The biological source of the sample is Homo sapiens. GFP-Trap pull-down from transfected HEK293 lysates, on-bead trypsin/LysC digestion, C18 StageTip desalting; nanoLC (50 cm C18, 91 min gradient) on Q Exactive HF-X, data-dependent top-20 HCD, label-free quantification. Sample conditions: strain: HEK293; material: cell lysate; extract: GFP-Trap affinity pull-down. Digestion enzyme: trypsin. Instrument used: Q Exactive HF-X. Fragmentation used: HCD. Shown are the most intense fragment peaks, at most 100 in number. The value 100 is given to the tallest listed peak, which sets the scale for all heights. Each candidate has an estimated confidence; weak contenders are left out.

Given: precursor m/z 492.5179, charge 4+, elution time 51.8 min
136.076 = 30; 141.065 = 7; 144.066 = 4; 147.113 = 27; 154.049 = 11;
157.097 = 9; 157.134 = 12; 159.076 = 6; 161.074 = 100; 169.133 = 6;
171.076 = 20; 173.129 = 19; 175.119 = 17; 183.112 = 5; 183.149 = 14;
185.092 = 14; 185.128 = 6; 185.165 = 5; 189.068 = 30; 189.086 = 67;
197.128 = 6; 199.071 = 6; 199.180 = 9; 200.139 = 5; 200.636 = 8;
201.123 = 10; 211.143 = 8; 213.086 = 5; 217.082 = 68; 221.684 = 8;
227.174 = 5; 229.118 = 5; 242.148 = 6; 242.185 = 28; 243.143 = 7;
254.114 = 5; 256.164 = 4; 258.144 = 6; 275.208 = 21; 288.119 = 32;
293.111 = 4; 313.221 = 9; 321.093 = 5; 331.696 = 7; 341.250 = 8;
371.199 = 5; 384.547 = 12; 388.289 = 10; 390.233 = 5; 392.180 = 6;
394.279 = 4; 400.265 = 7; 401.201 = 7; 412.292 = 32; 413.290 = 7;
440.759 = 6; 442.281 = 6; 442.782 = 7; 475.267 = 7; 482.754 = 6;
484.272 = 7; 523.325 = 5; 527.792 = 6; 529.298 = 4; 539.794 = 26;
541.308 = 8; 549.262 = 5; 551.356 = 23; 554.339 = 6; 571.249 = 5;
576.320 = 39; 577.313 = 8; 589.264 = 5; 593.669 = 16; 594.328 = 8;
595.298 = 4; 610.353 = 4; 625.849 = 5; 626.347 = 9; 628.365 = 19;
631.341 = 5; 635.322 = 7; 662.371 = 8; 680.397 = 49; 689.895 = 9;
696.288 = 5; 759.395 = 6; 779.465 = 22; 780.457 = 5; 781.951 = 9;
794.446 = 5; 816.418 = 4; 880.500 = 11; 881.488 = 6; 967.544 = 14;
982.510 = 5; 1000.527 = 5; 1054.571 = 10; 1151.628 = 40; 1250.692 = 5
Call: GMSEALKVPSSTVEYLKK 99%
Modifications: none | Monoisotopic mass: 1966.0445 Da | Matched intensity: 73% | Cleavages seen: 14 of 17 | From protein: Mth938 domain-containing protein (AAMDC, Q9H7C9) | Taxon: Homo sapiens
Peak annotations: {"y1": 147.113, "y2": 275.208, "y3": 388.289, "y4": 551.356, "y5": 680.397, "y6": 779.465, "y6²⁺": 390.233, "y7": 880.500, "y7²⁺": 440.759, "y8": 967.544, "y8²⁺": 484.272, "y9": 1054.571, "y9²⁺": 527.792, "y10": 1151.628, "y10²⁺": 576.320, "y10³⁺": 384.547, "y11": 1250.692, "y11²⁺": 625.849, "y12²⁺": 689.895, "y14²⁺": 781.951, "y16³⁺": 593.669, "b2": 189.068, "b6": 589.264, "b8": 816.418, "b10": 1000.527, "y5-H2O²⁺": 331.696, "y8-H2O²⁺": 475.267, "y16-NH3²⁺": 881.488, "b6-H2O": 571.249, "b10-H2O": 982.510, "b13-H2O²⁺": 635.322, "a2": 161.074, "internal PS-CO": 157.097, "internal AL-CO": 157.134, "internal VP-CO": 169.133, "internal ST-H2O": 171.076, "internal TV-CO": 173.129, "internal TV-H2O": 183.112, "internal PS": 185.092, "internal AL": 185.128, "internal ST": 189.086, "internal VP": 197.128, "internal SE-H2O": 199.071, "internal TV": 201.123, "internal SE": 217.082, "internal VE": 229.118, "internal LK": 242.185, "internal SEA": 288.119, "internal EY": 293.111, "internal ALK": 313.221, "internal VEY": 392.180, "internal SEAL": 401.201, "internal ALKV": 412.292, "Y immonium": 136.076}